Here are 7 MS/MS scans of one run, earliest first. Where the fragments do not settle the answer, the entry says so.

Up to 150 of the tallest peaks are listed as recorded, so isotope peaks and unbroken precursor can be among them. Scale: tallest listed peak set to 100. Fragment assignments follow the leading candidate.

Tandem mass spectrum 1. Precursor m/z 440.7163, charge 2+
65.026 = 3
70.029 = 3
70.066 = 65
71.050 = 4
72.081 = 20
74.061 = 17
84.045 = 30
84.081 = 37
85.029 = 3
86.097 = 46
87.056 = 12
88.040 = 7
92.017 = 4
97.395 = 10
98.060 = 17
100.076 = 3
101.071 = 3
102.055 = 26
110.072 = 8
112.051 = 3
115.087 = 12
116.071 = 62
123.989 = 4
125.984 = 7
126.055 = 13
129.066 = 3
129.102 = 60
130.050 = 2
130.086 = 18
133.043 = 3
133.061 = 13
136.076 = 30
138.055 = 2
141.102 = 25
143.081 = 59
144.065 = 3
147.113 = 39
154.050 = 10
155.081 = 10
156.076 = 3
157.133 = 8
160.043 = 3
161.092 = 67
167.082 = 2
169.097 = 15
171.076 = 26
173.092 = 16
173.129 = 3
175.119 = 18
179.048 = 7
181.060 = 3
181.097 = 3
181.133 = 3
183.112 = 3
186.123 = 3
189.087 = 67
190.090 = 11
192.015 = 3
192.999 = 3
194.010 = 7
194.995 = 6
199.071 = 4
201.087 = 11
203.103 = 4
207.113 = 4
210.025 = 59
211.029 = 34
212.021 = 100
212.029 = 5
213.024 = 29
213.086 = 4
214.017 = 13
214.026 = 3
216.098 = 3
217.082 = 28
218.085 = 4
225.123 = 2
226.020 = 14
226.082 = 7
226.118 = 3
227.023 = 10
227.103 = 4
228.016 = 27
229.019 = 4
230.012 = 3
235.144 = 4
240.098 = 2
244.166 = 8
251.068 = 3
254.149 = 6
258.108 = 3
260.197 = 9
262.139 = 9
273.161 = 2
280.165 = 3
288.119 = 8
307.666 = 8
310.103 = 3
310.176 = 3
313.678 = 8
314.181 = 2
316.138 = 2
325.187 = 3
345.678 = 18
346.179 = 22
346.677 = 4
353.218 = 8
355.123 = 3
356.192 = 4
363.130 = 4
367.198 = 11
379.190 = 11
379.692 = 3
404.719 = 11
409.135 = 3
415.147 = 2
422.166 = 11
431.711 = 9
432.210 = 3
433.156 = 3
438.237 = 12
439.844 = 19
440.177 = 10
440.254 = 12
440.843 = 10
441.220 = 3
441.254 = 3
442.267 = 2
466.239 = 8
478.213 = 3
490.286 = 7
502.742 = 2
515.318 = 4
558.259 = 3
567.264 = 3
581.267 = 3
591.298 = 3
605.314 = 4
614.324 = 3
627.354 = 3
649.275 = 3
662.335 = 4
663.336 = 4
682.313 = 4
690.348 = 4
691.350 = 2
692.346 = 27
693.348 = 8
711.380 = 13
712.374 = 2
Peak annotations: 74.061 -> imm(T); 84.045 -> imm(E-H2O); 84.081 -> imm(K-NH3); 86.097 -> imm(L/I); 88.040 -> imm(D); 102.055 -> imm(E); 129.102 -> y1-H2O; 130.086 -> y1-NH3; 147.113 -> y1; 161.092 -> a2; 171.076 -> b2-H2O; 189.087 -> b2; 190.090 -> b2+i; 258.108 -> b3-H2O; 260.197 -> y2; 431.711 -> prec-H2O^2; 432.210 -> prec-H2O^2+i; 433.156 -> internal-TSDE; 490.286 -> y4; 605.314 -> y5; 692.346 -> y6; 693.348 -> y6+i
Top hit: STSDETLK, probability 0.85
Elemental formula: C35H61N9O17 | Precursor error: -0.6 ppm

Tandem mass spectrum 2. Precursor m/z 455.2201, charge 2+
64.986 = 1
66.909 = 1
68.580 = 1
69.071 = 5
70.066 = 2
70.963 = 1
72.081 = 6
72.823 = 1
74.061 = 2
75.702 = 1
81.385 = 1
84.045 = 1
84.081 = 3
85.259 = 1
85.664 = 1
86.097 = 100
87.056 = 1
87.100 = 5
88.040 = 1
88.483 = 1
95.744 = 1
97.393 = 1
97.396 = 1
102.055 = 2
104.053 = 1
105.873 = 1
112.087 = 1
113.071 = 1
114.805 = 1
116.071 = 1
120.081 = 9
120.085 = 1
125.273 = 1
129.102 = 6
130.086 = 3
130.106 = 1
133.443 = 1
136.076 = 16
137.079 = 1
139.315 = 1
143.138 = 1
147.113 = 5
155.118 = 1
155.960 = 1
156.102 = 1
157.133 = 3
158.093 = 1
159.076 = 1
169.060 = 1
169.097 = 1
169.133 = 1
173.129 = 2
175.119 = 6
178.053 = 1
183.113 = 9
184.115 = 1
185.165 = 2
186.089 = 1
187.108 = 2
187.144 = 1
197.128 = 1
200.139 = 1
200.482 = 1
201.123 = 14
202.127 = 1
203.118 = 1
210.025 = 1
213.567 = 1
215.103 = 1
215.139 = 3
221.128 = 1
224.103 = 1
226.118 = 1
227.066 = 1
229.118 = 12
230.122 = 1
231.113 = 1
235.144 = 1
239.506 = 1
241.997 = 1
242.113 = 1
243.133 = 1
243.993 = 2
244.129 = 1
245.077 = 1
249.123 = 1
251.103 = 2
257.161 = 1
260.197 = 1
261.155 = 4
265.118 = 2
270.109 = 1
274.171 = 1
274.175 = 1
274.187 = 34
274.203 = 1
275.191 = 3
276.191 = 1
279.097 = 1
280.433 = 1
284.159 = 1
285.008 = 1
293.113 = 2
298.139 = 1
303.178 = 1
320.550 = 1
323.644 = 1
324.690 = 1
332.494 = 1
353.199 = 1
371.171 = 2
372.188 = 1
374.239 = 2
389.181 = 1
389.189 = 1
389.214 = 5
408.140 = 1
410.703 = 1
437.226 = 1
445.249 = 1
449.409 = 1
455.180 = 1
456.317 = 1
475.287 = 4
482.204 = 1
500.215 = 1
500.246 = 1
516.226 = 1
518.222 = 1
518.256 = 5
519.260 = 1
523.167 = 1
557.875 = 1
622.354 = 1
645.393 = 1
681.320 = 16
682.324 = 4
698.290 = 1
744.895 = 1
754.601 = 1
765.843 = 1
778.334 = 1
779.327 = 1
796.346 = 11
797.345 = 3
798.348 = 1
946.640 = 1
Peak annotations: 72.081 -> imm(V); 84.045 -> imm(E-H2O); 86.097 -> imm(L/I); 87.100 -> imm(L/I)+i; 88.040 -> imm(D); 102.055 -> imm(E); 112.087 -> imm(R-NH3); 136.076 -> imm(Y); 137.079 -> imm(Y)+i; 158.093 -> y1-NH3; 175.119 -> y1; 187.108 -> internal-DV-CO; 201.123 -> a2; 202.127 -> a2+i; 215.103 -> internal-DV; 227.066 -> internal-ED-H2O; 229.118 -> b2; 230.122 -> b2+i; 245.077 -> internal-ED; 251.103 -> internal-DY-CO; 257.161 -> y2-NH3; 265.118 -> internal-YE-CO; 274.187 -> y2; 275.191 -> y2+i; 276.191 -> y2+2i; 279.097 -> internal-DY; 293.113 -> internal-YE; 372.188 -> y3-NH3; 389.214 -> y3; 408.140 -> internal-DYE; 500.246 -> y4-H2O; 518.256 -> y4; 519.260 -> y4+i; 523.167 -> internal-DYED; 681.320 -> y5; 682.324 -> y5+i; 778.334 -> y6-H2O; 779.327 -> y6-NH3; 796.346 -> y6; 797.345 -> y6+i; 798.348 -> y6+2i
Top hit: IDYEDVR, probability 0.95
Elemental formula: C39H60N10O15 | Precursor error: +1.9 ppm

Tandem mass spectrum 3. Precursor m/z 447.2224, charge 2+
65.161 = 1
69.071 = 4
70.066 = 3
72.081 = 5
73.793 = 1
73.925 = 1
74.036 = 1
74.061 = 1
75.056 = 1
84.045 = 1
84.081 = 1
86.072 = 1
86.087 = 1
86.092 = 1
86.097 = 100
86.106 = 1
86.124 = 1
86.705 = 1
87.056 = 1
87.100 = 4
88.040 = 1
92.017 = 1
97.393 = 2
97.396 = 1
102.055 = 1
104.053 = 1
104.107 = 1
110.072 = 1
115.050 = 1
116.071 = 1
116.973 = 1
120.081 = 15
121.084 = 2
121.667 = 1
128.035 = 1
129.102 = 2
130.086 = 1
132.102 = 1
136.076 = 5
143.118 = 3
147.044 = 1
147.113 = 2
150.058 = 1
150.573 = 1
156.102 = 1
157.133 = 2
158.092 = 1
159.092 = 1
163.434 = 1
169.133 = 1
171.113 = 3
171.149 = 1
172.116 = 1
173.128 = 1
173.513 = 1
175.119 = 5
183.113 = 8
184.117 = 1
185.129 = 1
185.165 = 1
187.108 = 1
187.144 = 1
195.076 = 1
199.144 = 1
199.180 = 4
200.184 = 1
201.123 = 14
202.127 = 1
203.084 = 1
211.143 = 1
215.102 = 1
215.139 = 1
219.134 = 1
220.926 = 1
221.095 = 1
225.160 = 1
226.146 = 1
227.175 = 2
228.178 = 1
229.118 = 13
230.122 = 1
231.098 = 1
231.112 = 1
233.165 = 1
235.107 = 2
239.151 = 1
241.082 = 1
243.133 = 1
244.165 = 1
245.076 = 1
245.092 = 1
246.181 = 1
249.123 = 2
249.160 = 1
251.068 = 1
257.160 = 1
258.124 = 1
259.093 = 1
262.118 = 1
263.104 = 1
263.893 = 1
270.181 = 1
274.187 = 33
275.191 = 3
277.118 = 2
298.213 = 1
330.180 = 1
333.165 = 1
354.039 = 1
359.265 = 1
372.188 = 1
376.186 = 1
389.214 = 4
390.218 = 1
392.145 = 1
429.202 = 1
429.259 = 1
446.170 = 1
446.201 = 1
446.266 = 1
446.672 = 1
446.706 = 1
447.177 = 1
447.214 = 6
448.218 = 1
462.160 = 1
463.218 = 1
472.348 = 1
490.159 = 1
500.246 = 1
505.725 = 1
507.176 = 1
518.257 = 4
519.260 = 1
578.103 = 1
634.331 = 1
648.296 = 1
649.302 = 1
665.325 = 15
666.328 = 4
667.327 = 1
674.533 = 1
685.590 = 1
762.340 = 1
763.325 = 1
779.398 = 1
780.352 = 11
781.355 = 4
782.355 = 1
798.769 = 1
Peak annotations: 72.081 -> imm(V); 84.045 -> imm(E-H2O); 86.097 -> imm(L/I); 88.040 -> imm(D); 102.055 -> imm(E); 120.081 -> imm(F); 121.084 -> imm(F)+i; 158.092 -> y1-NH3; 175.119 -> y1; 187.108 -> internal-DV-CO; 201.123 -> a2; 202.127 -> a2+i; 215.102 -> internal-DV; 229.118 -> b2; 230.122 -> b2+i; 235.107 -> internal-DF-CO; 245.076 -> internal-ED; 249.123 -> internal-FE-CO; 257.160 -> y2-NH3; 263.104 -> internal-DF; 274.187 -> y2; 275.191 -> y2+i; 277.118 -> internal-FE; 333.165 -> y5^2; 372.188 -> y3-NH3; 376.186 -> b3; 389.214 -> y3; 390.218 -> y3+i; 392.145 -> internal-DFE; 500.246 -> y4-H2O; 507.176 -> internal-DFED; 518.257 -> y4; 519.260 -> y4+i; 648.296 -> y5-NH3; 665.325 -> y5; 666.328 -> y5+i; 667.327 -> y5+2i; 762.340 -> y6-H2O; 763.325 -> y6-NH3; 780.352 -> y6; 781.355 -> y6+i; 782.355 -> y6+2i
Top hit: IDFEDVR, probability 0.90
Elemental formula: C39H60N10O14 | Precursor error: +1.3 ppm

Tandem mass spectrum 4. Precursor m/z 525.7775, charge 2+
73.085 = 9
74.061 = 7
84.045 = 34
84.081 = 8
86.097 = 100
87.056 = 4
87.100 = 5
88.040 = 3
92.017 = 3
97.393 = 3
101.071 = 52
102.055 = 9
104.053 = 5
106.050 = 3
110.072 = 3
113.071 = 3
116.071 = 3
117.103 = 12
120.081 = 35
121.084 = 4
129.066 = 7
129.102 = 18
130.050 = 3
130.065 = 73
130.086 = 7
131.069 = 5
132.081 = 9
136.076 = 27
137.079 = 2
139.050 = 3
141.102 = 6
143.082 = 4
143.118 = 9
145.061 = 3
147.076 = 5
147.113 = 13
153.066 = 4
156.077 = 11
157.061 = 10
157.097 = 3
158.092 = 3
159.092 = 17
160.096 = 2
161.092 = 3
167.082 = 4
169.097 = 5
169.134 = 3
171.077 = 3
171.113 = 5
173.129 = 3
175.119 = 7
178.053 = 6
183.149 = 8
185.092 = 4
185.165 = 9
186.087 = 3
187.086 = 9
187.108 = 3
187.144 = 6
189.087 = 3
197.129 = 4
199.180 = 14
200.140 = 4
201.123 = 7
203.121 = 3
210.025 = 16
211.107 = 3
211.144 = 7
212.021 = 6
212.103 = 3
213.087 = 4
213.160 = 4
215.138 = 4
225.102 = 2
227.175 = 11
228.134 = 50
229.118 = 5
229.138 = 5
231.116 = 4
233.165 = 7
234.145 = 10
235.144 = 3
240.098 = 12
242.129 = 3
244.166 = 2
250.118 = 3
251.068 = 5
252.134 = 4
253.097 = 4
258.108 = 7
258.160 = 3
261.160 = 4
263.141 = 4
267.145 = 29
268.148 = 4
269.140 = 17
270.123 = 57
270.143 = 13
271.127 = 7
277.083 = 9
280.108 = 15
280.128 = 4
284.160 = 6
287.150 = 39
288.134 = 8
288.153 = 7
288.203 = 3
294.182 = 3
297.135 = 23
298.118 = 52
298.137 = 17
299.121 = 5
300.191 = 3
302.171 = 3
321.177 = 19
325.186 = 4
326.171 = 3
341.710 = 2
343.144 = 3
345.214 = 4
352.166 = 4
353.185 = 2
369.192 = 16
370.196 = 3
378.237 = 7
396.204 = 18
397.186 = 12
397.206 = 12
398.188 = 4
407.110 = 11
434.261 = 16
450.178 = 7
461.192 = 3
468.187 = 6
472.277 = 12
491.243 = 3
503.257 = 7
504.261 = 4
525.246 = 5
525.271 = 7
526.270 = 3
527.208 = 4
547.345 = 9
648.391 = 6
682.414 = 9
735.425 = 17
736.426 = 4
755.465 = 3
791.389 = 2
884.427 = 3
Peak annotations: 74.061 -> imm(T); 84.045 -> imm(E-H2O); 84.081 -> imm(K-NH3); 86.097 -> imm(L/I); 87.100 -> imm(L/I)+i; 102.055 -> a1; 129.102 -> y1-H2O; 130.086 -> y1-NH3; 147.113 -> y1; 159.092 -> imm(W); 160.096 -> imm(W)+i; 234.145 -> y2; 270.143 -> internal-LSS-H2O; 284.160 -> internal-STI-H2O; 288.134 -> a2; 288.153 -> internal-LSS; 298.118 -> b2-H2O; 299.121 -> b2-H2O+i; 302.171 -> internal-STI; 321.177 -> y3; 434.261 -> y4; 547.345 -> y5; 648.391 -> y6; 735.425 -> y7; 736.426 -> y7+i
Top hit: EWSTILSSK, probability 0.98
Elemental formula: C47H75N11O16 | Precursor error: +1.1 ppm

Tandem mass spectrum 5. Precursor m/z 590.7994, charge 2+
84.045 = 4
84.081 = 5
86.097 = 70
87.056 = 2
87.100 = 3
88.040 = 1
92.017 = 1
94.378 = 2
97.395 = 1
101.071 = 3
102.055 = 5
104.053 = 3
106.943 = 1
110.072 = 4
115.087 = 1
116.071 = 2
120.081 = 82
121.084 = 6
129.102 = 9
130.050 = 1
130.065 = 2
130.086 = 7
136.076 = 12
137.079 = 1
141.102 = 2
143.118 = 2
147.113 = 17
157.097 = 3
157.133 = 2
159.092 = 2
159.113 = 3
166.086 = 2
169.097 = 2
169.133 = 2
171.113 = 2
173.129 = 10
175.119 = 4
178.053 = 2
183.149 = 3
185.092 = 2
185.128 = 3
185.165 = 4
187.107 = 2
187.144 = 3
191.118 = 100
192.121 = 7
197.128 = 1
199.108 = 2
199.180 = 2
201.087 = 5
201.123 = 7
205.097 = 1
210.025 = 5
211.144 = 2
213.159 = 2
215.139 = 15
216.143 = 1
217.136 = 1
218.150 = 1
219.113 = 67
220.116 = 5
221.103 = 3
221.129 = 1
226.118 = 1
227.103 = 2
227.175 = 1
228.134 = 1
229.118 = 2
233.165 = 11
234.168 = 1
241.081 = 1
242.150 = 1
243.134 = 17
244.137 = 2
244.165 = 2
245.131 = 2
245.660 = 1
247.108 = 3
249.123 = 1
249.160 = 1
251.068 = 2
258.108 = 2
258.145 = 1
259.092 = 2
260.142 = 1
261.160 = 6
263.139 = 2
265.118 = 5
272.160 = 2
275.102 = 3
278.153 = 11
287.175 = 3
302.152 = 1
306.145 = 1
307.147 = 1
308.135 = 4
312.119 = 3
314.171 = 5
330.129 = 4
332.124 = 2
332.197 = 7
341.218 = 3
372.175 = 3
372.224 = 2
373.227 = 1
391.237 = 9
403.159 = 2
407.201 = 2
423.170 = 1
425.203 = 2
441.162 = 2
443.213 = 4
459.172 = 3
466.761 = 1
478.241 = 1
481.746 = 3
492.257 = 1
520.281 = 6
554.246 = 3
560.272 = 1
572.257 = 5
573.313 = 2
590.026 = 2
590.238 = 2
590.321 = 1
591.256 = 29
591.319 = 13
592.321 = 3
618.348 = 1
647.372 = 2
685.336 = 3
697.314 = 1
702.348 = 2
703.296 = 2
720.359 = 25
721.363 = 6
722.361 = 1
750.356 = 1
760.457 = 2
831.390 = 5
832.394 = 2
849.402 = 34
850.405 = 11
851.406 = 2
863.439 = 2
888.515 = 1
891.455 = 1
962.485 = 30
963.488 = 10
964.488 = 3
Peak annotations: 84.045 -> imm(E-H2O); 84.081 -> imm(K-NH3); 86.097 -> imm(L/I); 87.100 -> imm(L/I)+i; 102.055 -> imm(E); 104.053 -> imm(M); 120.081 -> imm(F); 121.084 -> imm(F)+i; 129.102 -> y1-H2O; 130.086 -> y1-NH3; 147.113 -> y1; 191.118 -> a2; 192.121 -> a2+i; 201.087 -> internal-EA; 215.139 -> internal-LE-CO; 216.143 -> internal-LE-CO+i; 217.136 -> internal-LM-CO; 219.113 -> b2; 220.116 -> b2+i; 233.165 -> internal-FL-CO; 234.168 -> internal-FL-CO+i; 241.081 -> internal-EE-H2O; 243.134 -> internal-LE; 244.137 -> internal-LE+i; 245.131 -> internal-LM; 259.092 -> internal-EE; 260.142 -> y2-H2O; 261.160 -> internal-FL; 278.153 -> y2; 312.119 -> internal-EEA-H2O; 314.171 -> internal-AEL; 330.129 -> internal-EEA; 332.197 -> b3; 372.175 -> internal-LEE; 373.227 -> y3-H2O; 391.237 -> y3; 425.203 -> y7^2; 443.213 -> internal-LEEA; 459.172 -> internal-EEAE; 481.746 -> y8^2; 520.281 -> y4; 702.348 -> y6-H2O; 720.359 -> y6; 721.363 -> y6+i; 722.361 -> y6+2i; 831.390 -> y7-H2O; 832.394 -> y7-H2O+i; 849.402 -> y7; 850.405 -> y7+i; 851.406 -> y7+2i; 962.485 -> y8; 963.488 -> y8+i; 964.488 -> y8+2i
Top hit: AFLEEAELMK, probability 0.95
Elemental formula: C53H85N11O17S | Precursor error: -0.3 ppm

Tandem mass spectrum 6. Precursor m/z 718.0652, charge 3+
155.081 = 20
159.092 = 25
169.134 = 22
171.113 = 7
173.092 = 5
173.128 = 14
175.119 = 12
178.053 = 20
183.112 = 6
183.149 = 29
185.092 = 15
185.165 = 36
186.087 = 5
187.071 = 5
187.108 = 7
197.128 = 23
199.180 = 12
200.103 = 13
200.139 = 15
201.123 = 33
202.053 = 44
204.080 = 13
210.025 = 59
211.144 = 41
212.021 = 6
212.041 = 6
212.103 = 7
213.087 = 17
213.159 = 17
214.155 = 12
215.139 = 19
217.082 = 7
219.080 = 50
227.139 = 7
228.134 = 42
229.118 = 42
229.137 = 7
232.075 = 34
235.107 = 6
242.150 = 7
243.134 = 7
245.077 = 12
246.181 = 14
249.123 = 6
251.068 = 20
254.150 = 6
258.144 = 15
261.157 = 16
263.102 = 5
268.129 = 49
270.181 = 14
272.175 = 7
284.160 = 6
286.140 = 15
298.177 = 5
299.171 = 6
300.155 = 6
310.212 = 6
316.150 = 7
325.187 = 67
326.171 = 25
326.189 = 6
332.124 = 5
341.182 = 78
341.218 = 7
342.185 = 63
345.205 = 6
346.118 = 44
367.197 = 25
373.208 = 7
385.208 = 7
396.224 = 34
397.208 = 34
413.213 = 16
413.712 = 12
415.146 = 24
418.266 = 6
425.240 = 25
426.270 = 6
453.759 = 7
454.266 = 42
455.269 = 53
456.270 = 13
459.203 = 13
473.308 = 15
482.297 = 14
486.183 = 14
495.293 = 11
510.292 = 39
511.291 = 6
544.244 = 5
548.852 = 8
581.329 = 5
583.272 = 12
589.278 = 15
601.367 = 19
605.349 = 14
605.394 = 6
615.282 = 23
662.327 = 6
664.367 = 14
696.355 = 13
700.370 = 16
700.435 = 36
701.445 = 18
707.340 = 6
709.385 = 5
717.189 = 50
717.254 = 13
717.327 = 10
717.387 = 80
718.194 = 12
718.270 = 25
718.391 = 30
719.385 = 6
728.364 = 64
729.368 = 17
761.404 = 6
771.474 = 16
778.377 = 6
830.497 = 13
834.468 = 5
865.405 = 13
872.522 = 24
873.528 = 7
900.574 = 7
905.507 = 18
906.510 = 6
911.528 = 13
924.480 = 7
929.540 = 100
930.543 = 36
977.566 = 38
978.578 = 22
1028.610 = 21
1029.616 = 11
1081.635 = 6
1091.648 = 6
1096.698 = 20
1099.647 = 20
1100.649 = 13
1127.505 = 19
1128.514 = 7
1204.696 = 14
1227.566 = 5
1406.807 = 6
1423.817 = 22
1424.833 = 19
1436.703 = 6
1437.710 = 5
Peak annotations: none
Top hit: unidentified
Part of the spectrum fits: AM(ox)PDLALPVQAVGTAVQNLVK [z=3] - 219.080 -> b2; 246.181 -> y2; 473.308 -> y4; 544.244 -> b5; 601.367 -> y5; 615.282 -> b6; 700.435 -> y6; 728.364 -> b7; 771.474 -> y7; 872.522 -> y8; 924.480 -> b9; 929.540 -> y9; 1028.610 -> y10; 1099.647 -> y11

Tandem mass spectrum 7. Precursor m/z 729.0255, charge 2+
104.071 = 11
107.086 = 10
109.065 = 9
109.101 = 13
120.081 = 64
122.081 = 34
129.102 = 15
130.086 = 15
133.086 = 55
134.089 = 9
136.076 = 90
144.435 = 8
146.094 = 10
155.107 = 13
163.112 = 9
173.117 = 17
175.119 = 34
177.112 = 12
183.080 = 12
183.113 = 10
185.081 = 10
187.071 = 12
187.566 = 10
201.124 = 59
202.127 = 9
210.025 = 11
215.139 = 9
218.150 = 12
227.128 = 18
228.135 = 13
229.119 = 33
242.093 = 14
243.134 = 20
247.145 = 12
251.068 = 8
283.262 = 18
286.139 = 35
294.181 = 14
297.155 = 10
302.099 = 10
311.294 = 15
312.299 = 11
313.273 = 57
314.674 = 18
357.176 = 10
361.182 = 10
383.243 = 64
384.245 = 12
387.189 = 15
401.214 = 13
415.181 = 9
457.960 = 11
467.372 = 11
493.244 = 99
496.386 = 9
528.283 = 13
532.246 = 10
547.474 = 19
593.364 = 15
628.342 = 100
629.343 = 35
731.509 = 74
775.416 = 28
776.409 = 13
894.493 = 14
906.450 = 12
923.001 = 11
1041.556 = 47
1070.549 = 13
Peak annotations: none
Top hit: unassigned

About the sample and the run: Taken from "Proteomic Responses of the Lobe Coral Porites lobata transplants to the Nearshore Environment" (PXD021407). Organism(s): Porites lobata. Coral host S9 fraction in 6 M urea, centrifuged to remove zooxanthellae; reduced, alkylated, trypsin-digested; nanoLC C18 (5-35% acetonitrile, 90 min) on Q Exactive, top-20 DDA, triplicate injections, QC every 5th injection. The sample: material: coral fragment; extract: host S9 post-mitochondrial protein fraction, tryptic digest. The digest was prepared with trypsin. Instrument used: Q Exactive. Fragmentation used: HCD.